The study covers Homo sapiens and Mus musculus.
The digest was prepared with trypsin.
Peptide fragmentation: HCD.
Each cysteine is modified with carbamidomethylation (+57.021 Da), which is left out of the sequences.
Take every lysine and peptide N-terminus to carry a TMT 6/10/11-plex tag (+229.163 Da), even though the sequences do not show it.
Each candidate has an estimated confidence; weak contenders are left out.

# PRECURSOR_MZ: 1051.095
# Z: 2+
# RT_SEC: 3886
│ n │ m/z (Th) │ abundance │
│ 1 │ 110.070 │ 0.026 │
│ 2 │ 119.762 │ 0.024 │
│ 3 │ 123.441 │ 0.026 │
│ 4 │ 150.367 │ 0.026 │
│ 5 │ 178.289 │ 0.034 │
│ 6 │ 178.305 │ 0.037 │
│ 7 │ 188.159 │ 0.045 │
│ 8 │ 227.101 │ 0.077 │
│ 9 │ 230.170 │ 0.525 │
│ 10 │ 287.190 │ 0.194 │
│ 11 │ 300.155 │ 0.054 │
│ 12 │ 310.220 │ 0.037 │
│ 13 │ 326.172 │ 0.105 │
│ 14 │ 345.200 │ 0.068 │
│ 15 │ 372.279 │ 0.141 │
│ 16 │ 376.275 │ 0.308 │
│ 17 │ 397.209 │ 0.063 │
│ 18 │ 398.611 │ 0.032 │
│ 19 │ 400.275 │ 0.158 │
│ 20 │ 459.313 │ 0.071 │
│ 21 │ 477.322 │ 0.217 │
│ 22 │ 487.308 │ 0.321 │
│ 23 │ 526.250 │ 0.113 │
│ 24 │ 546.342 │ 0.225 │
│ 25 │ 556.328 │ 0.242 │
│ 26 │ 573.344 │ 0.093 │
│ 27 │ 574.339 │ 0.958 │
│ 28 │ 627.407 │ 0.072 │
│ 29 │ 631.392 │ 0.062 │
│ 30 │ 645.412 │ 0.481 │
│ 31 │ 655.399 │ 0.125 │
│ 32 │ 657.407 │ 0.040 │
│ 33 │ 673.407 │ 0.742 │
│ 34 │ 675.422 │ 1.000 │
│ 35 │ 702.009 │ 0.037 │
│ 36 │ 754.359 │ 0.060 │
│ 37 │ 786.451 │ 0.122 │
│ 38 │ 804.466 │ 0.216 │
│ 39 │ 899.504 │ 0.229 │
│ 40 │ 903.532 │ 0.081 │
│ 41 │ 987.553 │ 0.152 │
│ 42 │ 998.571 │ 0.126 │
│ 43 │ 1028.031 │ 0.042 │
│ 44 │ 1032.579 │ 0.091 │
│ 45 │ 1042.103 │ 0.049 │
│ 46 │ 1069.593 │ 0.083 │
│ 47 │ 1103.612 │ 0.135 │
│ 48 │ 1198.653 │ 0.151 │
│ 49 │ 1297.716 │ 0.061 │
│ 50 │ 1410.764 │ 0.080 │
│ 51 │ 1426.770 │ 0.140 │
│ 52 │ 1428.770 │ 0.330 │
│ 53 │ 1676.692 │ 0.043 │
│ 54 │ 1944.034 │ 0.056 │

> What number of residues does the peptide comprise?
Number of residues: 16.

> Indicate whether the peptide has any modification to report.
Nope.

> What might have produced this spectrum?
GLSSVPEVAEVEPTTK - very high, 99%

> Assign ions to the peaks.
675.422 = y4, 574.339 = b4, 673.407 = b5, 230.170 = whole tag, 645.412 = a5, 1428.770 = y11, 487.308 = b3, 376.275 = y1, 556.328 = b4-H2O, 899.504 = b7, 546.342 = a4, 477.322 = y2, 804.466 = y5, 287.190 = b1, 400.275 = b2, 1198.653 = b10, 372.279 = a2, 1426.770 = b12, 1103.612 = y8, 998.571 = b8, 655.399 = b5-H2O, 786.451 = y5-H2O, 526.250 = internal PEVAE, 326.172 = internal VPE, 1032.579 = y7, 903.532 = y6, 1410.764 = y11-H2O, 227.101 = internal PE, 459.313 = a3, 397.209 = internal PEVA, 1297.716 = b11, 300.155 = internal EVA, 657.407 = y4-H2O

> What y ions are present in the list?
y1, y2, y4, y5, y6, y7, y8 and y11.

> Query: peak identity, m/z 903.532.
It is y6 at m/z 903.532: the last 6 residues (VEPTTK), charge 1+.

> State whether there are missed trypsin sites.
Missed sites: 0.

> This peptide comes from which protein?
Microtubule-associated protein 2 (Map2, P20357, Mus musculus), residues 1020 to 1035.